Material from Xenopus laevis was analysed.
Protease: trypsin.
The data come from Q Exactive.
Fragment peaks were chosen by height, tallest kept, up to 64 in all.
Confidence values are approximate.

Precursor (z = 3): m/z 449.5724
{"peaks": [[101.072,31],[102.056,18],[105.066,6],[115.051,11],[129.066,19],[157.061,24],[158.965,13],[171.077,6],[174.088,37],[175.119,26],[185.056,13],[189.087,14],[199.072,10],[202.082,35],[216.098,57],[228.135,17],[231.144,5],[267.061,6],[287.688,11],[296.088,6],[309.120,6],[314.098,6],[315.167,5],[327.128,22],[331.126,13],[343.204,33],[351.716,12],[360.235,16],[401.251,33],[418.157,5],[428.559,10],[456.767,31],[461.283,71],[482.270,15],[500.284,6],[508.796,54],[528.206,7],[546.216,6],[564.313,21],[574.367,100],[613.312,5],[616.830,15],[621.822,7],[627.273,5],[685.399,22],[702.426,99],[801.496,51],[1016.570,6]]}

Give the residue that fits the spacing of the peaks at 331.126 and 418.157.
Gap: 87.031 | Match: serine (S) | Residue mass: 87.032

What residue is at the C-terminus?
It is arginine (R).

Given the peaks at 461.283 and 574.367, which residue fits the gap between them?
Taking the difference yields 113.084, in agreement with leucine or isoleucine (L/I), residue mass 113.084.

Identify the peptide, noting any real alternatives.
1. NSESQVQLTK(+57.02)R, 90%

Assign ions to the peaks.
Imm-Q at 101.072, Imm-E at 102.056, a2 at 174.088, y1 at 175.119, b2-NH3 at 185.056, b2 at 202.082, int. SQ at 216.098, int. QV at 228.135, y3(2+) at 231.144, y4(2+) at 287.688, b3-NH3 at 314.098, int. SQV at 315.167, b3 at 331.126, y5(2+) at 351.716, y2 at 360.235, y6(2+) at 401.251, b4 at 418.157, y7-NH3(2+) at 456.767, y3 at 461.283, y8-NH3(2+) at 500.284, y8(2+) at 508.796, b5-H2O at 528.206, b5 at 546.216, y9-H2O(2+) at 564.313, y4 at 574.367, y10(2+) at 616.830, b6-H2O at 627.273, y5-NH3 at 685.399, y5 at 702.426, y6 at 801.496